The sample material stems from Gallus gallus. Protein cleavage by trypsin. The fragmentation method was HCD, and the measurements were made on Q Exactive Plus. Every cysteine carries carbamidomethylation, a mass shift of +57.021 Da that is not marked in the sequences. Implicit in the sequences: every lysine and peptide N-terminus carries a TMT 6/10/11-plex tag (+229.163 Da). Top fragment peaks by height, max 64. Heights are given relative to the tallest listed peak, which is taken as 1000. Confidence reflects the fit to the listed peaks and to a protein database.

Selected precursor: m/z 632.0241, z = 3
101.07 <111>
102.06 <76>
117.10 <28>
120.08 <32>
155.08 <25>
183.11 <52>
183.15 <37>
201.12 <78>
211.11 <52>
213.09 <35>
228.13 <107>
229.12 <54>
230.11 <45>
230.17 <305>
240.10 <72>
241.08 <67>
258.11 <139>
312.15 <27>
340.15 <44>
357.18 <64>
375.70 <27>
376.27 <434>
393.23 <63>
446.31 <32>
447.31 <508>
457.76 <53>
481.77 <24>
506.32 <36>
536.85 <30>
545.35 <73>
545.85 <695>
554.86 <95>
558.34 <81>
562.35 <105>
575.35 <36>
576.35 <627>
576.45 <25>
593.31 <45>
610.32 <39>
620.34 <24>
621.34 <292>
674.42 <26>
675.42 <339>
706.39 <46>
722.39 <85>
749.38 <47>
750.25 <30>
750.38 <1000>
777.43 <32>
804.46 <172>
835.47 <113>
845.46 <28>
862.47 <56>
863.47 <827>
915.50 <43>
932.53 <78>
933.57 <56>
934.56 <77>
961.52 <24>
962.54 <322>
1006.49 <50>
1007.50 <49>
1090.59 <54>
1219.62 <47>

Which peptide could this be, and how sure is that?
YLDEIVQEVEAK
Estimated confidence: 99%

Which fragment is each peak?
imm Q 101.07
imm E 102.06
int. LD-CO 201.12
int. VQ 228.13
int. LD 229.12
int. QE-CO 230.11
tag ion 230.17
int. QE-H2O 240.10
int. QE 258.11
int. VQE 357.18
y1 376.27
b1 393.23
y2 447.31
y6-H2O 2+ 457.76
b2 506.32
y3-H2O 558.34
y3 576.35
b3 621.34
y4 675.42
a4 722.39
b4 750.38
y5 804.46
a5 835.47
b5-H2O 845.46
b5 863.47
y6-NH3 915.50
y6 932.53
b6 962.54
b7 1090.59

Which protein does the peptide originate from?
Nucleoprotein TPR (TPR, A0A8V0ZIK0), residues 508 to 519.

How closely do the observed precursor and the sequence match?
The error is +0.2 ppm relative to the theoretical m/z of 632.0240.

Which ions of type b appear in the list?
b1, b2, b3, b4, b5, b6 and b7.

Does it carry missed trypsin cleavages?
None.